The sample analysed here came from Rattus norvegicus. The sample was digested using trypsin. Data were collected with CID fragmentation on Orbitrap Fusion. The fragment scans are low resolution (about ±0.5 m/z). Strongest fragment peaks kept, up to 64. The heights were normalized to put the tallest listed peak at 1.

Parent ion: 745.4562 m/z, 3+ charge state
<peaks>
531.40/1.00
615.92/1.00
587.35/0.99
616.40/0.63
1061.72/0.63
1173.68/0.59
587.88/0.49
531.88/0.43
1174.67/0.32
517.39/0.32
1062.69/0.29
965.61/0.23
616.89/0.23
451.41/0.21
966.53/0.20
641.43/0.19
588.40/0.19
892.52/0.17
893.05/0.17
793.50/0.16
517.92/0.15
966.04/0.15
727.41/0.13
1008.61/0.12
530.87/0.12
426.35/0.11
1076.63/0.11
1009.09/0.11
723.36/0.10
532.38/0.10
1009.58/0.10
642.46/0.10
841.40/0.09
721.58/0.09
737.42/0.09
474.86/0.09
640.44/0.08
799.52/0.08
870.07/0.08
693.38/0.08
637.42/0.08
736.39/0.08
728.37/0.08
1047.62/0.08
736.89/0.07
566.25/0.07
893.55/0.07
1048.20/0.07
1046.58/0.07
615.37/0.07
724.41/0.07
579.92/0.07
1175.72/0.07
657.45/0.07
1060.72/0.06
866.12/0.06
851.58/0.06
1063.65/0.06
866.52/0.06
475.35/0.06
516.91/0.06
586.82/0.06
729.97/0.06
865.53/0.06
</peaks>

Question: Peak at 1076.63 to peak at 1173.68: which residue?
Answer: Observed difference: 97.05. Matching residue: proline (P). Residue mass: 97.05.

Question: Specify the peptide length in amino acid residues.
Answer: Peptide length = 13 residues.

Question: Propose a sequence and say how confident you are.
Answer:
* [+304.2054]-K[+304.2054]NPLPPSVGVADK[+304.2054] [99%]

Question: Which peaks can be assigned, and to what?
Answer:
m/z 451.41: y1+
m/z 566.25: y2+
m/z 637.42: y3+
m/z 736.39: y4+
m/z 793.50: y5+
m/z 1076.63: y8+
m/z 1173.68: y9+
m/z 587.35: y9++
m/z 737.42: b1+
m/z 851.58: b2+
m/z 426.35: b2++
m/z 474.86: b3++
m/z 1061.72: b4+
m/z 531.40: b4++
m/z 579.92: b5++
m/z 721.58: b8++
m/z 799.52: b10++
m/z 892.52: y6+ or b12++
m/z 1062.69: b4+ iso1
m/z 1174.67: y9+ iso1

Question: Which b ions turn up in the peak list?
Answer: b1, b2, b3, b4, b5, b8 and b10.

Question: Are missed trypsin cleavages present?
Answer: Count: 1. Location: after K1.

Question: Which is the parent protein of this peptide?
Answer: SERPINE1 mRNA-binding protein 1 (Serbp1, Q6AXS5), residues 79 to 91.

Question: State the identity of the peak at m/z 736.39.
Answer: m/z: 736.39 | Ion: y4+ | Description: the last 4 residues (VADK), charge 1+